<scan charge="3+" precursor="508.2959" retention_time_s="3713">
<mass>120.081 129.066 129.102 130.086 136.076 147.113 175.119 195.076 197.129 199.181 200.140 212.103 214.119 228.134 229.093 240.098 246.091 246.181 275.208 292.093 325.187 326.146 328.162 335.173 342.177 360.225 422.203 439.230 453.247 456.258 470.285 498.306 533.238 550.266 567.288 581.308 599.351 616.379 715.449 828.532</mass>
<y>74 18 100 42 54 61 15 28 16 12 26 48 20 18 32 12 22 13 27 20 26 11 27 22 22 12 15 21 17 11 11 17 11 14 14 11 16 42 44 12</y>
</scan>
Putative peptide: NPNIQQIVNNLKK (prob. 99%)
Mods: none
Elemental formula: C66H115N21O20
Theoretical neutral mass: 1521.8627 Da
Precursor error: +2.1 ppm
Bond coverage: 9 of 12
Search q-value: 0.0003
Source protein: RCK N-terminal domain-containing protein (TDE_2438, Q73JP4)
Protein's organism: Treponema denticola
Precursor neutral mass: 1521.866 Da
Residues the ladder does not order: N1-P2, N9-L11
Explained peaks:
129.10 → y1-H2O+
130.09 → y1-NH3+
147.11 → y1+
195.08 → b2-NH3+
212.10 → b2+
275.21 → y2+
325.19 → int PNI
326.15 → b3+
328.16 → int VNN
342.18 → int NNL
422.20 → b4-NH3+
439.23 → b4+
453.25 → int PNIQ
470.29 → y8-NH3++
550.27 → b5-NH3+
567.29 → b5+
581.31 → int PNIQQ
599.35 → y5-NH3+
616.38 → y5+
715.45 → y6+
828.53 → y7+

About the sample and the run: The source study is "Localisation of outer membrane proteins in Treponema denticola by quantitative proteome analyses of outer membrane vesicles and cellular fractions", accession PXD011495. Sample species: Treponema denticola ATCC 35405. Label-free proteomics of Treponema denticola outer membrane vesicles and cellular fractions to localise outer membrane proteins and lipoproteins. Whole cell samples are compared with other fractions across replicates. SDS-PAGE for 6 min, in-gel trypsin digestion, Orbitrap (Q Exactive) LC-MS/MS, label-free quantification with MaxQuant. Experimental condition: strain: ATCC 35405. Digestion enzyme: trypsin. MS2 spectra: HCD, acquired on Q Exactive.